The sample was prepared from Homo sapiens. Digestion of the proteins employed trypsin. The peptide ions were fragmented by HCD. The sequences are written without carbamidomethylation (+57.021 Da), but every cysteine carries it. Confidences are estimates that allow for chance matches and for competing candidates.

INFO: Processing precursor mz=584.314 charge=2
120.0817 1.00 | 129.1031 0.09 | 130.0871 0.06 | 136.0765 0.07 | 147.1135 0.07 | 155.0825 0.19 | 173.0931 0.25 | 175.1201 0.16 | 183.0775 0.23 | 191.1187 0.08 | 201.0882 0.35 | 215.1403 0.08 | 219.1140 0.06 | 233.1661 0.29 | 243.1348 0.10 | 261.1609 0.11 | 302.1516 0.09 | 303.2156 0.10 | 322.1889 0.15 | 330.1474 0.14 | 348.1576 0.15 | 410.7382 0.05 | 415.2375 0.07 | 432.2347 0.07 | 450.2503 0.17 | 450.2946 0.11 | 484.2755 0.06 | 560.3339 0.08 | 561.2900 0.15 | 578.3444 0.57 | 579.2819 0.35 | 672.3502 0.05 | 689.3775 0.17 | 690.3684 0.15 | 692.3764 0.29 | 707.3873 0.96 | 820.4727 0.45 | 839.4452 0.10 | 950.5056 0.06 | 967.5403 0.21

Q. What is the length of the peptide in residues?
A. Length: 9 residues.

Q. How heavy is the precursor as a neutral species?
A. Evaluating 2 × (m/z − 1.00728) gives 1166.613 Da.

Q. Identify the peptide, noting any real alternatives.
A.
- EAFLEQFRK [0.99]

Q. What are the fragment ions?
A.
120.0817	imm. F
129.1031	y1-H2O
130.0871	y1-NH3
147.1135	y1
173.0931	a2
183.0775	b2-H2O
191.1187	int AF-CO
201.0882	b2
215.1403	int LE-CO
219.1140	int AF
233.1661	int FL-CO
243.1348	int LE
261.1609	int FL
303.2156	y2
330.1474	b3-H2O
348.1576	b3
410.7382	y6++
432.2347	int QFR
484.2755	y7++
560.3339	y4-H2O
578.3444	y4
689.3775	y5-H2O
707.3873	y5
820.4727	y6
967.5403	y7

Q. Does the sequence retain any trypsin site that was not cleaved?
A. 1, C-terminal to R8.

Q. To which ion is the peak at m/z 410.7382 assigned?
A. That peak, m/z 410.7382, is y6++: the last 6 residues (LEQFRK), charge 2+.

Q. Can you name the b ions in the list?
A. b2 and b3.

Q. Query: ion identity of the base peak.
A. Ion imm. F is the peak at m/z 120.0817: the immonium ion of phenylalanine.